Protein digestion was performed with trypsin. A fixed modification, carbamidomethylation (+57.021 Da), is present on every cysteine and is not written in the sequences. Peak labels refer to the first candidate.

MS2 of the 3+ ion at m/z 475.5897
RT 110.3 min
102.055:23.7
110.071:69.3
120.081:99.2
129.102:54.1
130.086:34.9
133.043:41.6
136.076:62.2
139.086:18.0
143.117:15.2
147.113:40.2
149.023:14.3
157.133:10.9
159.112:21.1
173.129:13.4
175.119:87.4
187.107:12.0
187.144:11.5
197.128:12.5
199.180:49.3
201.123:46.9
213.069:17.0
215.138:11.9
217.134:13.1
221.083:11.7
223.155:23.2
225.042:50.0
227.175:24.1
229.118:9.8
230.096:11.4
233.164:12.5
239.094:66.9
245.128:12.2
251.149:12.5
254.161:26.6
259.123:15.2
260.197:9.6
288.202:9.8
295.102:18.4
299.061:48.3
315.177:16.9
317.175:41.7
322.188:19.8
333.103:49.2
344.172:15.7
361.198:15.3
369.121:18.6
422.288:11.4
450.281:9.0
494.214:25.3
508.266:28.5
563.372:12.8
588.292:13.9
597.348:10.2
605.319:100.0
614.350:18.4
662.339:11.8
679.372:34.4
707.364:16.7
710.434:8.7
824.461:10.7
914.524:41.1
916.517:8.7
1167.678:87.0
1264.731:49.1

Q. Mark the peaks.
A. 175.119: y1 +R, 361.198: y2 +W, 508.266: y3 +F, 605.319: y4 +P, 914.524: y7 +PVL, 1167.678: y9 +PR, 1264.731: y10 +P, 707.364: b6, 344.172: y2-NH3, 588.292: y4-NH3, 494.214: b4-NH3, 133.043: a1, 230.096: a2, 679.372: a6, 450.281: int PRPV, 120.081: imm F

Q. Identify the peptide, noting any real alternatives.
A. CPPRPVLPFWR, probability 99%

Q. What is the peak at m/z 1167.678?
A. Assignment for m/z 1167.678: y9, i.e. the last 9 residues (PRPVLPFWR), charge 1+.

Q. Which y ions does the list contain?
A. y1, y2, y3, y4, y7, y9 and y10.